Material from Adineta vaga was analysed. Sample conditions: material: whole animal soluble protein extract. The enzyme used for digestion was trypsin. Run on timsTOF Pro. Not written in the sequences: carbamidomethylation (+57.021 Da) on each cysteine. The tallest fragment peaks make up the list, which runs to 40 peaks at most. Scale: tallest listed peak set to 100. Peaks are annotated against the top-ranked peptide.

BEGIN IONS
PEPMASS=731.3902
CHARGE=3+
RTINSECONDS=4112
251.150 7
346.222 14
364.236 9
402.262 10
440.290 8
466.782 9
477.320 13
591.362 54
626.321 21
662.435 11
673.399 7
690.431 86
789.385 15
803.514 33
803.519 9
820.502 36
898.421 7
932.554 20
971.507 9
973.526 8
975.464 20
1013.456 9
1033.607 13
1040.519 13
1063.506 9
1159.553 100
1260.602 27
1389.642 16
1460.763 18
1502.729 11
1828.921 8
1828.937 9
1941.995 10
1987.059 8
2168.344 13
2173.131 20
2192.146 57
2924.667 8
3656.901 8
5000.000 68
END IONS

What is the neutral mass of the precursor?
First m/z − 1.00728, then × 3: 2191.149 Da.

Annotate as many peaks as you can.
y5: 626.321
y6 +Y: 789.385
y7 +W: 975.464
y9 +PS: 1159.553
y10 +T: 1260.602
y11 +E: 1389.642
y12 +I: 1502.729
y15 +INV: 1828.921
y16 +I: 1941.995
y16^2+: 971.507
b2 +HL: 251.150
b3 +I: 364.236
b4 +I: 477.320
b5 +N: 591.362
b6 +V: 690.431
b7 +I: 803.514
b7^2+: 402.262
b8 +E: 932.554
b8^2+: 466.782
b9 +T: 1033.607
b3-H2O: 346.222
b6-NH3: 673.399
a6: 662.435
p: 2192.146
int. IINV: 440.290

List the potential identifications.
HLIINVIETPSWYHNIDK
Certainty: 0.99

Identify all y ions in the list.
y5, y6, y7, y9, y10, y11, y12, y15 and y16.

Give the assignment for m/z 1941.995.
It is y16 at m/z 1941.995: the last 16 residues (IINVIETPSWYHNIDK), charge 1+.

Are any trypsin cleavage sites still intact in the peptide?
Count: 0.

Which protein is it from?
Peptide-methionine (R)-S-oxide reductase (B3G3X0), residues 114 to 131.